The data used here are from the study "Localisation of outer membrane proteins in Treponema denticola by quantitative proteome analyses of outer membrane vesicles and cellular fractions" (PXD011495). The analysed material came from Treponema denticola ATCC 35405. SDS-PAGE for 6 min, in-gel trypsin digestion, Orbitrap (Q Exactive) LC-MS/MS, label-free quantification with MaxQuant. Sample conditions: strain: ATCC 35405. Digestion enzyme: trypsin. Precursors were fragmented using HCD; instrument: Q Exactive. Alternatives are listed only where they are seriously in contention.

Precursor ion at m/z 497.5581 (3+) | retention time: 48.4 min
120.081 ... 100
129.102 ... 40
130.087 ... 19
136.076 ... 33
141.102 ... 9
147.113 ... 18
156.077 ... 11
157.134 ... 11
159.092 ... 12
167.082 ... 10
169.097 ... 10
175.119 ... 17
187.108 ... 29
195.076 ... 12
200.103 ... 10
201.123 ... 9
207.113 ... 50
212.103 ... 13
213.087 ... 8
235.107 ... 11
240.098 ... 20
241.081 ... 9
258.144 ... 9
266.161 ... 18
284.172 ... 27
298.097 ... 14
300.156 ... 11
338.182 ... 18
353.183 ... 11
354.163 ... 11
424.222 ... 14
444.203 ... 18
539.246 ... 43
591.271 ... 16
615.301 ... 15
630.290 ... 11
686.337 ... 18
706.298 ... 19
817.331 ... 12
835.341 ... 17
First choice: QELADVEDFC[+57.0215]HK
Confidence: almost certain
Error: +1.2 ppm; Share of listed intensity explained: 57%; Backbone bonds with an ion: 6 of 11; Taxon: Treponema denticola; Measured neutral mass: 1489.652 Da; Stretches of unproven order: Q1-V6
Marked peaks: imm F (120.081) | y(1)-H2O (129.102) | y(1)-NH3 (130.087) | y(1) (147.113) | b(2)-H2O (240.098) | b(2)-NH3 (241.081) | y(2)-H2O (266.161) | y(2) (284.172) | int C[+57.0215]H (298.097) | int LAD (300.156) | b(3)-H2O (353.183) | b(3)-NH3 (354.163) | b(4)-H2O (424.222) | y(3) (444.203) | b(5)-H2O (539.246) | y(4) (591.271) | y(5) (706.298) | y(6)-H2O (817.331) | y(6) (835.341)